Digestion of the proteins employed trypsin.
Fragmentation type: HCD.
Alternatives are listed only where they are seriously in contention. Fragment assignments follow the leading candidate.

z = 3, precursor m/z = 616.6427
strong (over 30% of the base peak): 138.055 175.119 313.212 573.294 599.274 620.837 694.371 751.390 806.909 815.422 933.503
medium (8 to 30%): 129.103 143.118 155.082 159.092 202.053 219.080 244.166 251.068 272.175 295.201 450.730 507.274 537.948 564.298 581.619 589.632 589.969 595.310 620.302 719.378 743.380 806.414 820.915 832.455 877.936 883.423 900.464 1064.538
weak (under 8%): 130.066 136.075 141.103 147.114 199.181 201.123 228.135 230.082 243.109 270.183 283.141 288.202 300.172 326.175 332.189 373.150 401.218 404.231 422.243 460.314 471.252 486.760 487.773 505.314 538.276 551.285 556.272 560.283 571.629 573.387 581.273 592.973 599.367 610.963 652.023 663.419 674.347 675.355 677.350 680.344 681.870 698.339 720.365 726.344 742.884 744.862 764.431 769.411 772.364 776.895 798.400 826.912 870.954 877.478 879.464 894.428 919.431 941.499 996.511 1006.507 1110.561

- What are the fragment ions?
  155.082  b(2)-CH4SO
175.119  y(1)
219.080  b(2)
283.141  b(3)-CH4SO
450.730  y(7) 2+
507.274  y(8) 2+
564.298  y(9) 2+
595.310  prec-CH4SO 3+
610.963  prec-NH3 3+
620.837  y(10) 2+
694.371  y(11) 2+
726.344  internal PEVERD
742.884  y(12)-NH3 2+
743.380  y(12)-NH3 2+ 13C
751.390  y(12) 2+
806.414  y(13)-H2O 2+
806.909  y(13)-NH3 2+
815.422  y(13) 2+
883.423  y(7)-NH3
996.511  y(8)-NH3
1110.561  y(9)-NH3

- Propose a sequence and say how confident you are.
  AM[Oxidation]QNFLNLPEVERDR
Match probability: 99%

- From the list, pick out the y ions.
  y1, y7, y8, y9, y10, y11, y12 and y13.

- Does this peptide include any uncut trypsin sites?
  1 missed, following R13.

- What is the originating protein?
  DNA-binding protein SATB2 (SATB2, Q9UPW6), residues 417 to 431.

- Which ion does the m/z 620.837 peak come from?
  m/z 620.837 is identified as y(10) 2+, representing the last 10 residues (LNLPEVERDR), charge 2+.